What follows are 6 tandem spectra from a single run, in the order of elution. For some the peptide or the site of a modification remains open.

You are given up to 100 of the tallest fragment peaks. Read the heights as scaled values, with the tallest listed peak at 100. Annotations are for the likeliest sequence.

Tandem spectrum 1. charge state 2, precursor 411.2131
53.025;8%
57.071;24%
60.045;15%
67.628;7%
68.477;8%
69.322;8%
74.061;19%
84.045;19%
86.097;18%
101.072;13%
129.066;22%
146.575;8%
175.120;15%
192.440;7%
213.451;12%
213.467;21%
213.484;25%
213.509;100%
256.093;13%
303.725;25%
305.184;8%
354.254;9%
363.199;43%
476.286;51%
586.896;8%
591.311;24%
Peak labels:
- 476.286: y4
- 363.199: y3
- 591.311: y5
- 129.066: b2
- 74.061: immonium T
- 86.097: immonium L/I
- 175.120: y1
- 60.045: immonium S
- 101.072: a2
Peptide: AGTDLSTR picked at isotope +1
Reliability: 0.99
Monoisotopic mass: 819.4086 Da

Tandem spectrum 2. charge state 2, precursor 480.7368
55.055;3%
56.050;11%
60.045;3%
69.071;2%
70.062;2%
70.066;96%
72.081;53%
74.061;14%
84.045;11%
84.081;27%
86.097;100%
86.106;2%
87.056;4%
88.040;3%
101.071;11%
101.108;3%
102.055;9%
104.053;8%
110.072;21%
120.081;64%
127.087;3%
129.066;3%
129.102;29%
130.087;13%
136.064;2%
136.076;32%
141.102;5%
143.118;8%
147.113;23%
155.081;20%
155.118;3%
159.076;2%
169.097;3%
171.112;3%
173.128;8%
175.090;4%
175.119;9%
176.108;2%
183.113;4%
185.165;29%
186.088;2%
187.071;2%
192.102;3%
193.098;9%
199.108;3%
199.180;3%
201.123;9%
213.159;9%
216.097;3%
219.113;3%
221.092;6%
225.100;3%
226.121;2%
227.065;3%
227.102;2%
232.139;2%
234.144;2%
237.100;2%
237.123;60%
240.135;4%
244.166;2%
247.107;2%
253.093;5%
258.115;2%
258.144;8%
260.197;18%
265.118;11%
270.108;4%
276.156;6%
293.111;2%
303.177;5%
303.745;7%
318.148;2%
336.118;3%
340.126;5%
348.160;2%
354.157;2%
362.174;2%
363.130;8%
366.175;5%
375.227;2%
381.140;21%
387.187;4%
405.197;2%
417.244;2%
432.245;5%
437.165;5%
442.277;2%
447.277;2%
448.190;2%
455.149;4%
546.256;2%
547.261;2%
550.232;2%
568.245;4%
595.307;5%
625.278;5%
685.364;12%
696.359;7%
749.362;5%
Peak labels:
- 86.097: immonium L/I
- 237.123: a2
- 136.076: immonium Y
- 129.102: y1-H2O
- 84.081: immonium K-NH3
- 147.113: y1
- 260.197: y2
- 74.061: a1
- 130.087: y1-NH3
- 265.118: b2
- 696.359: y6
- 595.307: y5
- 432.245: y4
- 437.165: TYGD internal
- 568.245: b5-H2O
- 336.118: YGD internal
- 88.040: immonium D
- 101.108: immonium K
- 375.227: y3
- 247.107: b2-H2O
Peptide: TYTYGDLK
Reliability: 0.90
Monoisotopic mass: 959.4600 Da | Source protein: D-alanine--D-alanyl carrier protein ligase (dltA, A0ABN9YRP7)

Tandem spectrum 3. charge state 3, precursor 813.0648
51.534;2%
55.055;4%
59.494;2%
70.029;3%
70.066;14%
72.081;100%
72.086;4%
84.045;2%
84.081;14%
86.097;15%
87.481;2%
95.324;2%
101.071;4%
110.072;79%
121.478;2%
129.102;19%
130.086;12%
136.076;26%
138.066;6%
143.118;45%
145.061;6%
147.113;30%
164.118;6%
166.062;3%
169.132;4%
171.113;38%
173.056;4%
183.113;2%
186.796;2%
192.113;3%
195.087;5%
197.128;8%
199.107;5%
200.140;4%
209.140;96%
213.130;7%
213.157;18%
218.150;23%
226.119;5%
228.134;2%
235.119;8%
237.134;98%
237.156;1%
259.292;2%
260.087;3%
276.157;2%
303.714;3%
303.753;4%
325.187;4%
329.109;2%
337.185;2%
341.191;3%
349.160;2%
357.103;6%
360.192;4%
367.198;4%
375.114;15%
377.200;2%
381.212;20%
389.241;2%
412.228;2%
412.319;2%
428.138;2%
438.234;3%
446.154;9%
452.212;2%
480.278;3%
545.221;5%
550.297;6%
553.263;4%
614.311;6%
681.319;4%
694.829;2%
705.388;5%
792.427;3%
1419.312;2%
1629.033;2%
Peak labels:
- 72.081: immonium V
- 110.072: immonium H
- 143.118: a2
- 171.113: b2
- 147.113: y1
- 136.076: immonium Y
- 218.150: y2
- 381.212: y3
- 129.102: y1-H2O
- 375.114: N(+0.98)GSD internal
- 86.097: immonium L/I
- 70.066: immonium P
- 84.081: immonium K-NH3
- 130.086: y1-NH3
- 235.119: PH internal
- 550.297: y10²⁺
- 145.061: GS internal
- 545.221: b6
- 705.388: y6
- 195.087: HG internal
- 226.119: PQ internal
- 325.187: PQV internal
- 173.056: N(+0.98)G internal
- 200.140: y2-H2O
- 101.071: immonium Q
- 480.278: y4
- 260.087: N(+0.98)GS internal
- 792.427: y7
- 84.045: immonium Q-NH3
- 349.160: PHN internal
- 228.134: QV internal
Peptide: VAN(+0.98)GSDPHNTGSSLHGLSPQVYAK
Reliability: 0.85
Other candidates: something else, probability 0.15
Monoisotopic mass: 2436.1670 Da | Source protein: Peptidoglycan transpeptidase (Penicillin-binding protein 2) (FtsI) (R53137_KAKDMLNK_01330, A0ABM9MZK7)

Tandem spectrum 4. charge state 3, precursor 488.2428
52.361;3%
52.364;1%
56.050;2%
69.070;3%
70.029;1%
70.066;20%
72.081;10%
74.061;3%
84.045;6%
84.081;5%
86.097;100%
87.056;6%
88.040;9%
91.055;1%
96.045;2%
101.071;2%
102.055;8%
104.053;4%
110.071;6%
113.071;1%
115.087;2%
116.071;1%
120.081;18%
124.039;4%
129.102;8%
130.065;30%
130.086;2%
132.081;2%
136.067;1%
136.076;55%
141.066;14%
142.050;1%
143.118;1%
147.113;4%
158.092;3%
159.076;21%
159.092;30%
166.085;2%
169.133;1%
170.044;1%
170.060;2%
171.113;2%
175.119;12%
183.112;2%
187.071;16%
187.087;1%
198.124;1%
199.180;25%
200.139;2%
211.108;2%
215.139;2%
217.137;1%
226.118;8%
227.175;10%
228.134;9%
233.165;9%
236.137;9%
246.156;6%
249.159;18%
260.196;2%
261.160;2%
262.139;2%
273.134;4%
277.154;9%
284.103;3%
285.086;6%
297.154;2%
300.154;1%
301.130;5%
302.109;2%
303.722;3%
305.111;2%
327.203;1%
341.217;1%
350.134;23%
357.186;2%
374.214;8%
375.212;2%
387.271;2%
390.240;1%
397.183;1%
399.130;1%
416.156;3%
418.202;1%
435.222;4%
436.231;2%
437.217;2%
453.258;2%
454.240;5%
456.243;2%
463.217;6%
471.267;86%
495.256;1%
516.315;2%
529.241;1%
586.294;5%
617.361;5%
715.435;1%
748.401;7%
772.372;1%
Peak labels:
- 86.097: immonium L/I
- 471.267: y4
- 136.076: immonium Y
- 159.092: immonium W
- 199.180: II-CO internal
- 350.134: b3
- 159.076: a2
- 70.066: immonium P
- 249.159: YI-CO internal
- 187.071: b2
- 175.119: y1
- 227.175: II internal
- 228.134: IN internal
- 88.040: immonium D
- 236.137: y4²⁺
- 277.154: YI internal
- 374.214: y3
- 102.055: immonium E
- 226.118: PQ internal
- 84.045: immonium E-H2O
- 87.056: immonium N
- 463.217: b4
- 246.156: y2
- 454.240: y4-NH3
- 586.294: y5
- 301.130: NW internal
- 435.222: a4
- 273.134: NW-CO internal
- 416.156: NWD internal
- 158.092: y1-NH3
- 200.139: IN-CO internal
- 357.186: y3-NH3
- 297.154: PQA internal
- 101.071: immonium Q
- 453.258: y4-H2O
- 198.124: PQ-CO internal
- 341.217: IIN internal
- 772.372: y6
- 390.240: YII internal
- 529.241: INWD internal
Peptide: GEYIINWDPQAR picked at isotope +1
Reliability: 0.99
Monoisotopic mass: 1460.7048 Da | Source protein: Valine--tRNA ligase (valS, A0A3F3GZL7)

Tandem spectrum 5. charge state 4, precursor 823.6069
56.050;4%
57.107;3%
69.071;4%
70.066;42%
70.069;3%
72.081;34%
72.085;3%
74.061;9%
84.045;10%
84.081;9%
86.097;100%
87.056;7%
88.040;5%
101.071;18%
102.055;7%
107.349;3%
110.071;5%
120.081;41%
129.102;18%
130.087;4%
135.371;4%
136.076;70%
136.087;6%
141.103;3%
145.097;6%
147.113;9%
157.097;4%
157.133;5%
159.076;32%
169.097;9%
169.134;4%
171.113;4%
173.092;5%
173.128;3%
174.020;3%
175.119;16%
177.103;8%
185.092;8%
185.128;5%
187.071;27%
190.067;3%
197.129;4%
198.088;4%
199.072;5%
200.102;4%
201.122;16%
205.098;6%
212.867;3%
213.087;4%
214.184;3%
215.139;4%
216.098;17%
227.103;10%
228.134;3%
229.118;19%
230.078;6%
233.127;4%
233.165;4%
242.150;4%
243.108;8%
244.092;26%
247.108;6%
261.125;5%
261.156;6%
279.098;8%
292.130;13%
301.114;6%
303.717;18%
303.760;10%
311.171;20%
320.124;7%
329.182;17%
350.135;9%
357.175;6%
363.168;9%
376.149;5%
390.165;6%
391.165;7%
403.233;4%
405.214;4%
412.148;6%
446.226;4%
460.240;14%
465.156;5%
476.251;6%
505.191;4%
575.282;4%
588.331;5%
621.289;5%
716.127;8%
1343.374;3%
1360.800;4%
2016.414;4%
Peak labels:
- 86.097: immonium L/I
- 136.076: immonium Y
- 70.066: immonium P
- 120.081: immonium F
- 159.076: a2
- 187.071: b2
- 244.092: b3
- 229.118: DL internal
- 101.071: immonium Q
- 129.102: y1-H2O
- 216.098: a3
- 201.122: DL-CO internal
- 460.240: y4
- 84.045: immonium E-H2O
- 227.103: PE internal
- 147.113: y1
- 84.081: immonium K-NH3
- 74.061: y1²⁺
- 363.168: a4
- 350.135: DAY internal
- 243.108: QN internal
- 177.103: GF-CO internal
- 279.098: YD internal
- 185.092: PS internal
- 320.124: GFD internal
- 87.056: immonium N
- 102.055: immonium E
- 391.165: b4
- 205.098: GF internal
- 230.078: ND internal
- 301.114: NDA internal
- 390.165: PEY internal
- 476.251: YKPS internal
- 88.040: a1
- 173.092: y3-H2O²⁺
- 261.125: PY internal
- 621.289: y10²⁺
- 376.149: PYD internal
- 588.331: y5
- 213.087: DP internal
- 505.191: DPEY internal
- 200.102: AQ internal
- 233.127: PY-CO internal
- 130.087: y1-NH3
- 157.097: PS-CO internal
Peptide: DAGFDPEYYTAQNDAYDLPYDDYKPSEK picked at isotope +1
Reliability: 0.90
Monoisotopic mass: 3289.3888 Da

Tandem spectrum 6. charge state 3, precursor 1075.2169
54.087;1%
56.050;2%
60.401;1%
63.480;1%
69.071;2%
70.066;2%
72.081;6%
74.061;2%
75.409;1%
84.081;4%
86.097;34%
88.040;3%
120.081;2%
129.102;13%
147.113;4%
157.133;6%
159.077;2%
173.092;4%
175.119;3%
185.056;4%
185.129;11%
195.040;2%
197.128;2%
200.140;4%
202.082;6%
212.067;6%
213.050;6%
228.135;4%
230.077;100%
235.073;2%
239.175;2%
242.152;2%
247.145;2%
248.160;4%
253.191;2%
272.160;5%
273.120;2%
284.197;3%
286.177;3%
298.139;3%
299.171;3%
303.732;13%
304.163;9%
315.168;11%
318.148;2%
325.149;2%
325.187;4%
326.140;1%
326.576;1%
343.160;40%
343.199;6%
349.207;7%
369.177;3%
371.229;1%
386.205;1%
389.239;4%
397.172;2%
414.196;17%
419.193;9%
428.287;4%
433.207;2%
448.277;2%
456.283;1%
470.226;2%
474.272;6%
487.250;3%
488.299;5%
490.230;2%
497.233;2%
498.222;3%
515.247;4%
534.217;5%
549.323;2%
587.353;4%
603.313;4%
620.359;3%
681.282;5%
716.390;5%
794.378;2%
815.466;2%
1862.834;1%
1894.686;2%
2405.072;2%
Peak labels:
- 230.077: b2
- 343.160: b3
- 86.097: immonium L/I
- 414.196: b4
- 129.102: y1-H2O
- 315.168: a3
- 185.129: IA internal
- 349.207: y3
- 157.133: IA-CO internal
- 202.082: a2
- 213.050: b2-NH3
- 212.067: b2-H2O
- 72.081: immonium V
- 272.160: ATV internal
- 515.247: b5
- 248.160: y2
- 147.113: y1
- 84.081: immonium K-NH3
- 228.135: NI internal
- 173.092: AT internal
- 200.140: NI-CO internal
- 88.040: a1
- 620.359: y6
- 299.171: NIA internal
- 498.222: b5-NH3
- 286.177: IAT internal
- 487.250: a5
- 397.172: b4-NH3
- 74.061: y1²⁺
- 448.277: y4
- 273.120: TNG internal
- 70.066: immonium P
- 325.149: b3-H2O
- 497.233: b5-H2O
- 549.323: y5
- 197.128: PV internal
- 159.077: TG internal
- 120.081: immonium F
- 386.205: a4
- 371.229: ILSG internal
Peptide: DNIATNGLETTGASHILSGFKPVYDATVTTK picked at isotope +2
Reliability: 0.80
Other candidates: DNIATN(+0.98)GLETTGASHILSGFKPVYDATVTTK picked at isotope +1, probability 0.10
Source protein: Glutamyl-tRNA(Gln) amidotransferase subunit A (gatA, A0ABM9MRG3)

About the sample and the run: Sample source (organism): Fructobacillus tropaeoli. The peptides result from digestion with trypsin. Spectra were acquired by HCD fragmentation; the instrument was Q Exactive HF.